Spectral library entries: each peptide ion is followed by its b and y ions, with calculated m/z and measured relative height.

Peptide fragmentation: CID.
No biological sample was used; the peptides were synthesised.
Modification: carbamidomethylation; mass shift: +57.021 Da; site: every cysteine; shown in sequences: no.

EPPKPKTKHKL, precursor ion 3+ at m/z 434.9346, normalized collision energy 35
132.102 13 y1
199.132 9 y3^2
227.103 12 b2
260.197 8 y2
339.203 7 b6^2
377.750 4 y6^2
397.256 21 y3
426.277 100 y7^2
453.774 8 b8^2
490.324 7 y8^2
538.851 63 y9^2
586.351 40 b10^2
587.377 13 y10^2
626.398 7 y5
677.398 1 b6
851.546 2 y7

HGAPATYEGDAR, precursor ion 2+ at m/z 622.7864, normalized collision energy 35
175.119 1 y1
195.088 14 b2
246.156 39 y2
266.125 21 b3
268.135 1 b6^2
349.666 1 b7^2
361.183 1 y3
363.178 1 b4
406.183 1 y7^2
414.188 1 b8^2
418.204 4 y4
434.215 2 b5
442.698 1 b9^2
490.228 6 y9^2
500.212 1 b10^2
525.746 7 y10^2
535.262 2 b6
547.247 2 y5
554.257 1 y11^2
698.326 2 b7
710.310 5 y6
811.358 6 y7
827.368 5 b8
882.395 4 y8
884.390 1 b9
979.448 100 y9
999.417 50 b10
1050.485 23 y10
1070.454 1 b11
1107.506 20 y11

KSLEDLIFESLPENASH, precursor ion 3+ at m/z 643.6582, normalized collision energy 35
216.134 1 b2
243.109 1 y2
279.119 1 y5^2
287.148 1 b5^2
314.146 1 y3
327.646 19 y6^2
329.218 1 b3
343.690 1 b6^2
384.188 2 y7^2
400.232 1 b7^2
428.189 3 y4
458.261 1 b4
473.766 1 b8^2
492.225 1 y9^2
538.287 5 b9^2
557.231 3 y5
565.759 4 y10^2
573.288 13 b5
581.803 9 b10^2
622.301 1 y11^2
638.345 1 b11^2
654.284 100 y6
678.843 1 y12^2
686.372 2 b6
736.357 1 y13^2
751.393 1 b13^2
767.368 3 y7
799.456 6 b7
808.414 1 b14^2
843.933 1 b15^2
854.400 4 y8
857.420 1 y15^2
887.449 1 b16^2
900.936 1 y16^2
946.524 2 b8
983.443 1 y9
1075.567 2 b9
1130.511 1 y10
1162.599 5 b10
1243.595 1 y11
1275.683 5 b11
1501.778 1 b13

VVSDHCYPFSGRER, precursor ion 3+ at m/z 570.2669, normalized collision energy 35
175.119 1 y1
199.144 2 b2
259.146 1 y4^2
286.176 1 b3
304.162 1 y2
349.650 1 b6^2
376.196 1 y6^2
401.203 1 b4
424.722 3 y7^2
431.182 1 b7^2
460.263 1 y3
479.708 1 b8^2
506.254 5 y8^2
517.284 2 y4
538.262 6 b5
553.242 4 b9^2
586.269 9 y9^2
604.316 1 y5
625.269 1 b11^2
654.799 33 y10^2
698.293 1 b6
703.320 1 b12^2
712.312 7 y11^2
751.385 1 y6
755.828 100 y12^2
767.841 4 b13^2
805.362 7 y13^2
848.437 1 y7
861.356 1 b7
958.409 1 b8
1011.501 1 y8
1105.477 1 b9
1171.531 1 y9
1192.509 1 b10
1249.531 1 b11
1308.590 1 y10

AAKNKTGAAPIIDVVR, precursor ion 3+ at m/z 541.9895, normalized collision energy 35
175.119 2 y1
187.132 1 y3^2
193.113 1 b4^2
257.161 1 b5^2
271.176 1 b3
274.187 1 y2
301.187 2 y5^2
307.685 1 b6^2
336.195 2 b7^2
357.729 1 y6^2
371.714 4 b8^2
373.256 13 y3
385.219 8 b4
406.255 100 y7^2
407.233 26 b9^2
441.774 13 y8^2
455.759 8 b10^2
477.293 2 y9^2
488.283 26 y4
505.803 1 y10^2
512.301 20 b11^2
513.314 5 b5
556.327 1 y11^2
568.843 9 b12^2
601.367 56 y5
614.362 1 b6
620.375 2 y12^2
626.356 10 b13^2
671.383 19 b7
675.891 3 b14^2
677.396 23 y13^2
714.451 17 y6
725.425 6 b15^2
741.444 14 y14^2
742.421 12 b8
776.962 1 y15^2
811.504 57 y7
813.458 54 b9
882.541 5 y8
910.510 1 b10
953.578 1 y9
1010.599 2 y10
1023.595 1 b11
1111.647 1 y11
1136.679 1 b12
1239.742 1 y12
1251.706 1 b13

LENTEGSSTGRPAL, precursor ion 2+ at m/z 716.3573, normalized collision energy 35
203.139 1 y2
243.134 5 b2
300.192 35 y3
351.201 1 y7^2
357.177 5 b3
423.227 1 y9^2
456.293 14 y4
458.225 6 b4
487.749 1 y10^2
513.314 34 y5
538.273 1 y11^2
566.765 5 b11^2
587.267 26 b5
595.294 18 y12^2
614.362 24 y6
615.291 9 b12^2
644.289 4 b6
650.810 46 b13^2
659.815 3 y13^2
701.394 32 y7
731.321 3 b7
788.426 18 y8
818.353 5 b8
845.448 86 y9
919.400 8 b9
974.490 24 y10
976.422 3 b10
1075.538 11 y11
1132.523 100 b11
1189.581 15 y12
1300.613 1 b13

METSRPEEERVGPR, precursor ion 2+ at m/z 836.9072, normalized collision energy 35
261.090 2 b2
272.172 2 y2
329.193 5 y3
362.138 2 b3
428.262 18 y4
449.170 2 b4
480.708 1 b8^2
486.249 1 y8^2
534.775 3 y9^2
545.229 2 b9^2
584.363 29 y5
605.271 39 b5
612.826 7 y10^2
623.280 9 b10^2
656.342 8 y11^2
701.325 3 b12^2
702.324 5 b6
706.866 100 y12^2
713.405 41 y6
749.851 30 b13^2
771.387 7 y13^2
831.367 18 b7
842.448 5 y7
960.409 67 b8
971.490 1 y8
1068.543 30 y9
1089.452 40 b9
1224.644 1 y10
1245.553 5 b10
1344.621 2 b11
1401.643 3 b12
1498.695 5 b13

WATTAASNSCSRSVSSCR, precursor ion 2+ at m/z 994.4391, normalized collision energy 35
335.150 12 y2
359.171 12 b3
422.182 9 y3
460.219 10 b4
509.214 90 y4
531.256 38 b5
593.259 27 y10^2
602.293 22 b6
608.282 67 y5
647.286 19 b12^2
650.280 6 y11^2
693.796 34 y12^2
695.314 100 y6
729.315 31 y13^2
740.336 48 b14^2
764.833 69 y14^2
803.368 3 b8
815.357 20 y15^2
851.415 13 y7
865.881 50 y16^2
890.400 13 b9
901.399 59 y17^2
907.383 32 b17^2
938.447 17 y8
1050.431 19 b10
1185.510 11 y10
1293.564 67 b12
1380.596 30 b13
1386.585 7 y12
1457.622 5 y13
1479.665 44 b14
1528.659 6 y14
1566.697 29 b15
1653.729 19 b16
1801.792 5 y17

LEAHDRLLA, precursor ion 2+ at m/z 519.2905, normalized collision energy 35
203.139 2 y2
226.119 1 b4^2
243.134 9 b2
294.179 1 y5^2
314.171 3 b3
316.223 1 y3
361.683 4 b6^2
362.709 18 y6^2
398.227 58 y7^2
418.225 37 b7^2
451.230 5 b4
462.749 8 y8^2
472.324 6 y4
474.767 100 b8^2
566.257 5 b5
587.351 17 y5
722.358 3 b6
724.410 12 y6
795.447 23 y7
835.442 8 b7
924.490 1 y8
948.526 1 b8